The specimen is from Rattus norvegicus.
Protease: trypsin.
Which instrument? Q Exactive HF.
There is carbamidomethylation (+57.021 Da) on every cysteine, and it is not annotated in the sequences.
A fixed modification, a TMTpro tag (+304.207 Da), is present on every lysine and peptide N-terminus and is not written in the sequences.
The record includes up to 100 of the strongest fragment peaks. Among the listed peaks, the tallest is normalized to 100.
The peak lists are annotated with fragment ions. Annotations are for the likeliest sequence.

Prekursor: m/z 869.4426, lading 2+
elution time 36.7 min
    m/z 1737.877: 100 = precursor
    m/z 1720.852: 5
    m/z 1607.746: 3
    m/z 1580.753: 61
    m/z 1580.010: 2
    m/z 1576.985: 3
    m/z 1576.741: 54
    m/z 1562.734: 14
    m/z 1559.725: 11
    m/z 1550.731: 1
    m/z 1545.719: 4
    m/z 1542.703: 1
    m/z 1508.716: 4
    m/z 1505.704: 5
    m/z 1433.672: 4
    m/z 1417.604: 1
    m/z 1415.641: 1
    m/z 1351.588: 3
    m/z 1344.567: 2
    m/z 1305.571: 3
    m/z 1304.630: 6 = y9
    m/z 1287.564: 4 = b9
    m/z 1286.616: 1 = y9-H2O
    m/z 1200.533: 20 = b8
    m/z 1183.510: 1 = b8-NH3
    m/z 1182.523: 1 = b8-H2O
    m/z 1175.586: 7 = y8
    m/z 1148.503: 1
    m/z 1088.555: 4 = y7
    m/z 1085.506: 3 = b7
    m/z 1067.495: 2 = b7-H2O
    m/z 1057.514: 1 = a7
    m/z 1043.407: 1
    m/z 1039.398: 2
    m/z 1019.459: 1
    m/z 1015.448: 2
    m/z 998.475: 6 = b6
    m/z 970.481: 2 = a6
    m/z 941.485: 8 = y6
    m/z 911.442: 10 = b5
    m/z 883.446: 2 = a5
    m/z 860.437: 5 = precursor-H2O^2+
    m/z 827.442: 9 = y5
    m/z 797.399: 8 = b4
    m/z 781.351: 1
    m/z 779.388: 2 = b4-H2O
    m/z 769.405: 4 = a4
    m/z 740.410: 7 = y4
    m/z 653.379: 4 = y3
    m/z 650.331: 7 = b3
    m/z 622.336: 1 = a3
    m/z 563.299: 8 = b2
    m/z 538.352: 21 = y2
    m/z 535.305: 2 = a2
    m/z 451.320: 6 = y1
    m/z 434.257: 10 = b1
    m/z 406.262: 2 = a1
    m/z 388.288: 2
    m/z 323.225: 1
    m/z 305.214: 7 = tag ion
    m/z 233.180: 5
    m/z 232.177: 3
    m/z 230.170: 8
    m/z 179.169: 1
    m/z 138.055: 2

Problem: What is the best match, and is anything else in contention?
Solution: EESFNSSDSK
Confidence: 99%

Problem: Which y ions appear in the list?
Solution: y1, y2, y3, y4, y5, y6, y7, y8 and y9.